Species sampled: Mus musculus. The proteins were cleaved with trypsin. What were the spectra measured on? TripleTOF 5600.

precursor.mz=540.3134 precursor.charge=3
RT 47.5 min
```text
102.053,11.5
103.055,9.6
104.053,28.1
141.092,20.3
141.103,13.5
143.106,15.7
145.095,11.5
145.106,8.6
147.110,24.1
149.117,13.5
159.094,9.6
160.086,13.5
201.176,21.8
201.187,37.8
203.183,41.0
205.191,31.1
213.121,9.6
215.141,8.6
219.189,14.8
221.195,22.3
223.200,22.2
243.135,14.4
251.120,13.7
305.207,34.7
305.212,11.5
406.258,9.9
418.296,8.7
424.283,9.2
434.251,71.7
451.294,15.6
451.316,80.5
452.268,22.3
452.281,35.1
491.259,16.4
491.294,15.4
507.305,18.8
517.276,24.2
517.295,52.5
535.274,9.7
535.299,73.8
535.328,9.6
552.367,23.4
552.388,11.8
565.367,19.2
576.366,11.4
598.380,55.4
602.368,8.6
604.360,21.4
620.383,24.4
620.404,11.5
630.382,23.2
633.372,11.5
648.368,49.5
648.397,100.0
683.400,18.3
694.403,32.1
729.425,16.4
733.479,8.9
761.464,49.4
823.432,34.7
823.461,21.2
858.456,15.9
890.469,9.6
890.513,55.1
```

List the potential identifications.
{"(itraq8)-ETLLEMFK(itraq8)": "99%"}

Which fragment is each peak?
{"102.053": "immonium E", "104.053": "immonium M", "243.135": "int. LE", "305.212": "tag ion", "406.258": "a1", "434.251": "b1", "451.316": "y1", "507.305": "a2", "517.295": "b2-H2O", "535.299": "b2", "598.380": "y2", "620.383": "a3", "630.382": "b3-H2O", "648.397": "b3", "729.425": "y3", "761.464": "b4", "858.456": "y4", "890.513": "b5"}

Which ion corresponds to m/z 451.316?
m/z 451.316 is due to y1, that is, the last residue (K), charge 1+.

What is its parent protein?
Threonine--tRNA ligase 1, cytoplasmic (Tars1, Q9D0R2), residues 223 to 230.

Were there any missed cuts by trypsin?
No.

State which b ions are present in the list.
b1, b2, b3, b4 and b5.